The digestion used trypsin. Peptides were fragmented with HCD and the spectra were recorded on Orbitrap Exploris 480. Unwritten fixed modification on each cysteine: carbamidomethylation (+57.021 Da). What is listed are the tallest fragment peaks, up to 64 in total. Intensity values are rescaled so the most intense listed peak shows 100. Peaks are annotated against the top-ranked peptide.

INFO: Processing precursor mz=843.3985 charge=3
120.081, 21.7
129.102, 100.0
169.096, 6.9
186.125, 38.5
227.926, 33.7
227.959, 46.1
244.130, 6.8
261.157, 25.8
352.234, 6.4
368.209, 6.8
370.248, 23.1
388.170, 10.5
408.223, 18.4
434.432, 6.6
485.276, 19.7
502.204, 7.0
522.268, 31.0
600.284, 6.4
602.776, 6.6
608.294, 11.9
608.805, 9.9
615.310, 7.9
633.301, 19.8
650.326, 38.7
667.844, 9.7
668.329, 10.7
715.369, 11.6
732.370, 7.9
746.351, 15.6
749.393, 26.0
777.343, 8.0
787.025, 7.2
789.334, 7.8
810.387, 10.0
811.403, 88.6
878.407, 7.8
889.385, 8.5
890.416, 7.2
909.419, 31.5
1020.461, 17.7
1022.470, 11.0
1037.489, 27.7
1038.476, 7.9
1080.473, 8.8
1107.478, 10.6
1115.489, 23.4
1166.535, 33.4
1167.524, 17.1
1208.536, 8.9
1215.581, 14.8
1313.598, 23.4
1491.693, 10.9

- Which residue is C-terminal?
  Lysine, written K.

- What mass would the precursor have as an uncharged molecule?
  (m/z − 1.00728) × 3 = 2527.174 Da.

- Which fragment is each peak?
  129.102 is y1-H2O | 650.326 is y5 | 186.125 is GK internal | 1166.535 is y9 | 909.419 is y7 | 522.268 is y4 | 1037.489 is y8 | 749.393 is y6 | 261.157 is y2 | 1313.598 is y10 | 1115.489 is y18²⁺ | 370.248 is b4 | 120.081 is imm(F) | 633.301 is y5-NH3 | 485.276 is b5 | 408.223 is y3 | 1020.461 is y8-NH3 | 746.351 is b13²⁺ | 1215.581 is b11 | 608.294 is b11²⁺ | 715.369 is b7 | 1022.470 is y16²⁺ | 1491.693 is b13 | 810.387 is b14²⁺ | 777.343 is y12-NH3²⁺ | 732.370 is y6-NH3 | 244.130 is y2-NH3 | 352.234 is b4-H2O

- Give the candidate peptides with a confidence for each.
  {"LGKADETKDEQFEQCVQNFNK": "99%"}

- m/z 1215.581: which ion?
  Peak m/z 1215.581 -> b11: the first 11 residues (LGKADETKDEQ), charge 1+.

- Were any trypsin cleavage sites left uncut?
  2 skipped, after K3 and K8.